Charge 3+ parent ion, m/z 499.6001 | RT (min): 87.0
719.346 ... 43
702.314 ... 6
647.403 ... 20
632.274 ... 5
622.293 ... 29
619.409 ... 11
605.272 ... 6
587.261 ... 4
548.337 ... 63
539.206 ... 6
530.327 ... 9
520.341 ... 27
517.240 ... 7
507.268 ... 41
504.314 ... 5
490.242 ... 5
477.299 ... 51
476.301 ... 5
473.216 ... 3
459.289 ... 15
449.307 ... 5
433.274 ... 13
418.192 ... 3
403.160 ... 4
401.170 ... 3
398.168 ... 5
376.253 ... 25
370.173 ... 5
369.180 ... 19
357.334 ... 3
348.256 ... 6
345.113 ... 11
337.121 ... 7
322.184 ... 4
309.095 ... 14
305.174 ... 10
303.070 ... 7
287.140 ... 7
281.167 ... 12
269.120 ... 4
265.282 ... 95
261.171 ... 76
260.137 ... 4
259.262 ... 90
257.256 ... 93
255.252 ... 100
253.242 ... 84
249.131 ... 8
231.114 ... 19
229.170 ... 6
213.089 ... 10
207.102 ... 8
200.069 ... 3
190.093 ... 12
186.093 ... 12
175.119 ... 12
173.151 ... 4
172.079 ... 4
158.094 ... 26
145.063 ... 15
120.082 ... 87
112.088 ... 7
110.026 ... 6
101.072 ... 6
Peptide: [+304.2071]-ATAVMPDGQFR
Confidence: 0.99
Formula: C59[13C]7H106N16[15N]2O19S
Intensity explained: 39%
Bond coverage: 9 of 10
Order not shown by the fragments: G8-Q9
Interpreted peaks: 120.082 -> imm(F), 548.337 -> b3+, 477.299 -> b2+, 719.346 -> y6+, 507.268 -> y4+, 622.293 -> y5+, 520.341 -> a3+, 158.094 -> y1-NH3+, 376.253 -> b1+, 647.403 -> b4+, 459.289 -> b2-H2O+, 175.119 -> y1+, 619.409 -> a4+, 530.327 -> b3-H2O+, 112.088 -> imm(R-NH3), 605.272 -> y5-NH3+, 702.314 -> y6-NH3+, 101.072 -> imm(Q), 348.256 -> a1+, 449.307 -> a2+, 398.168 -> int(PDGQ), 490.242 -> y4-NH3+, 322.184 -> y2+

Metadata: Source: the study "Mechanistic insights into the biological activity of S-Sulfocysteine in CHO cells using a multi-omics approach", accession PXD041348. The sample comes from Cricetulus griseus. Experimental condition: run type: fraction series; strain: CHO-K1 GS; material: cells; extract: tryptic peptides, high pH reversed-phase fraction; fraction: fraction 2. Proteins were digested with trypsin. Spectrometer: timsTOF Pro.